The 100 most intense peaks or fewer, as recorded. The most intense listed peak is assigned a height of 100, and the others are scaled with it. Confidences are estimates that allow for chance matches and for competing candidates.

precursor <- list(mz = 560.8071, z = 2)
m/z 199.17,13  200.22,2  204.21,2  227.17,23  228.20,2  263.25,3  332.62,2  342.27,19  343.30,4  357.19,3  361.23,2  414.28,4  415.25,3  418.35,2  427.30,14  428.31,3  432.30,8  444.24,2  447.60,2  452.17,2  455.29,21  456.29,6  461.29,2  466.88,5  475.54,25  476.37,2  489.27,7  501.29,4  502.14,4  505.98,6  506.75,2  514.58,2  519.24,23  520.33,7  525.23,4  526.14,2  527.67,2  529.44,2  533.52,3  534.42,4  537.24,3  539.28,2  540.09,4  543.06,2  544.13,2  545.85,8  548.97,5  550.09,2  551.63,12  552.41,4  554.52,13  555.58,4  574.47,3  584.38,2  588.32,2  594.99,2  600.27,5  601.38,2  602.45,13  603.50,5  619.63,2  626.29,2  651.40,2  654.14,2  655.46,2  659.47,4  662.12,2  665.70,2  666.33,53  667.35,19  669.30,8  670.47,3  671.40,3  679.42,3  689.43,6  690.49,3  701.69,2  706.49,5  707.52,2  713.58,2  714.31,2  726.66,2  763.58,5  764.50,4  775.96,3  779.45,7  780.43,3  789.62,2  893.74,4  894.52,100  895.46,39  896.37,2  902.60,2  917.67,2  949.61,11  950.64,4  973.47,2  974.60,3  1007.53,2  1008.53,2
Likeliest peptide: IIDIFSPMGK
Estimated confidence: almost certain, 99%
Not ruled out: none
PTMs: none; Molecular formula: C52H85N11O14S; Precursor error: -0.2 ppm; Cleavages seen: 7 of 9; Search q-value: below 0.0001; Organism: Eubacterium limosum
Annotation: 199.17 (a2+) | 204.21 (y2+) | 227.17 (b2+) | 342.27 (b3+) | 414.28 (y4-H2O+) | 427.30 (a4+) | 432.30 (y4+) | 455.29 (b4+) | 456.29 (b4+ iso1) | 501.29 (y5-H2O+) | 519.24 (y5+) | 520.33 (y5+ iso1) | 551.63 (parent-H2O++) | 602.45 (b5+) | 603.50 (b5+ iso1) | 666.33 (y6+) | 667.35 (y6+ iso1) | 689.43 (b6+) | 690.49 (b6+ iso1) | 779.45 (y7+) | 780.43 (y7+ iso1) | 894.52 (y8+) | 895.46 (y8+ iso1) | 974.60 (b9+)

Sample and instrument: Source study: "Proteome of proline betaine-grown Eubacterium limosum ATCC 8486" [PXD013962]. In terms of species, the sample is from Eubacterium limosum. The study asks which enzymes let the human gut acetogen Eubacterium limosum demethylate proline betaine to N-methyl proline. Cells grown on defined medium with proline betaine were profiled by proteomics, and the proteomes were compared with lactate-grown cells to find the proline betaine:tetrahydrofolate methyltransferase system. The sample: strain: ATCC 8486; material: cells; medium: defined medium with 50 mM proline betaine; treatment: growth substrate proline betaine. Proteins were proteolysed with trypsin. Mass spectrometer used: Orbitrap Fusion. Fragment m/z values are accurate only to about 0.5.